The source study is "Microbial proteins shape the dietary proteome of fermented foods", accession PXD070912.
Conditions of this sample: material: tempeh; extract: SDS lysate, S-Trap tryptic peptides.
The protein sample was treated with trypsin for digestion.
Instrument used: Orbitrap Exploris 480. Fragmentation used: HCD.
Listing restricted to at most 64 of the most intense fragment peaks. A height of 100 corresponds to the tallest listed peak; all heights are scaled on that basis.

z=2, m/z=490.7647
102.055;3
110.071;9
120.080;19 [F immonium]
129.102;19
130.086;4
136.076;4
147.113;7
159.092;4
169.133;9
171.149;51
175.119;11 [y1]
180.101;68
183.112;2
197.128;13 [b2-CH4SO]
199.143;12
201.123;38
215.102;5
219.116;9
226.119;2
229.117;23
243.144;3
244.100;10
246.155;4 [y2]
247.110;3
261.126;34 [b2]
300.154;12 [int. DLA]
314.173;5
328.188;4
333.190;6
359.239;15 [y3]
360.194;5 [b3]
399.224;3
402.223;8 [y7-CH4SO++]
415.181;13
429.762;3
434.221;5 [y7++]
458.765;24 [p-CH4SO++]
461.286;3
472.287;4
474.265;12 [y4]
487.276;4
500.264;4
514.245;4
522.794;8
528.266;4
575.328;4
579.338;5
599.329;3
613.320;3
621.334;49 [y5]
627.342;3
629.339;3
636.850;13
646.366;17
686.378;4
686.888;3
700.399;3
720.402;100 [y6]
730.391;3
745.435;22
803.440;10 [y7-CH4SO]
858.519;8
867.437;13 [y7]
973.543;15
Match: LM[Oxidation]VFDLAR [0.99]
Formula: C44H73N11O12S; Monoisotopic mass: 979.5161 Da; Matched intensity: 42%; Cleavages seen: 7 of 7; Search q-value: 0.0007; Neutral mass: 979.515 Da
Further peaks fit a co-eluting peptide: VVDLADIVANKWK (3+, m/z 490.95): y1 147.113, b2 199.143, y2 333.190, y3 461.286, y4 575.328, b6 613.320, y5 646.366, y6 745.435, y7 858.519, y8 973.543